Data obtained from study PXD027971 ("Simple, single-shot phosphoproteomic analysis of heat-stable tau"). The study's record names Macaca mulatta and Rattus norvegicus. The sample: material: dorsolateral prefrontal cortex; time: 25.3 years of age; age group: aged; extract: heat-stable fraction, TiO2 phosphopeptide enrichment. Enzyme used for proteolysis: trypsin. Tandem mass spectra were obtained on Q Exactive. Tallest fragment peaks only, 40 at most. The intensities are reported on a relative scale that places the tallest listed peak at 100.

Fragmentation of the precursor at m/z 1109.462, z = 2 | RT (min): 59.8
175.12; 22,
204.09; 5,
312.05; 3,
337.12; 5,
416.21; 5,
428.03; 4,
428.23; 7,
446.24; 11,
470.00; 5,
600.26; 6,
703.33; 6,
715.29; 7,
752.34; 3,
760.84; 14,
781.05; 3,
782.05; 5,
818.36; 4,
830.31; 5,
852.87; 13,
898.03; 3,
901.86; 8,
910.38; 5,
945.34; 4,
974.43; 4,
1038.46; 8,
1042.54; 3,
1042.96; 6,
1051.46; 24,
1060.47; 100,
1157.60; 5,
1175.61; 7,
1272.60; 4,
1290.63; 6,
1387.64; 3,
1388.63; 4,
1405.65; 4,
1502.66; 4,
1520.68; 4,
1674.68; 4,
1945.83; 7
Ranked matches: {"TAKDS[Phospho]DDDDDVTVTVDRDR": "very strong, 99%"}
Modifications: phosphorylation on S5; Backbone bonds with an ion: 8 of 18; Order not fixed by the main ion series: T1-D4, D10-D16, R17-D18
Identified fragments: 175.12 y1; 446.24 y3; 1175.61 y10; 1290.63 y11; 1405.65 y12; 703.33 y12^2+; 1520.68 y13; 760.84 y13^2+; 818.36 y14^2+; 901.86 y15^2+; 416.21 b4; 428.23 y3-18; 1157.60 y10-18; 1272.60 y11-18; 1387.64 y12-18; 1388.63 y12-17; 1502.66 y13-18; 752.34 y13-17^2+; 852.87 y15-98^2+; 910.38 y16-98^2+; 974.43 y17-98^2+; 600.26 b6-98; 715.29 b7-98; 830.31 b8-98; 945.34 b9-98; 1674.68 b16-98; 1945.83 b18-98; 1060.47 precursor-98^2+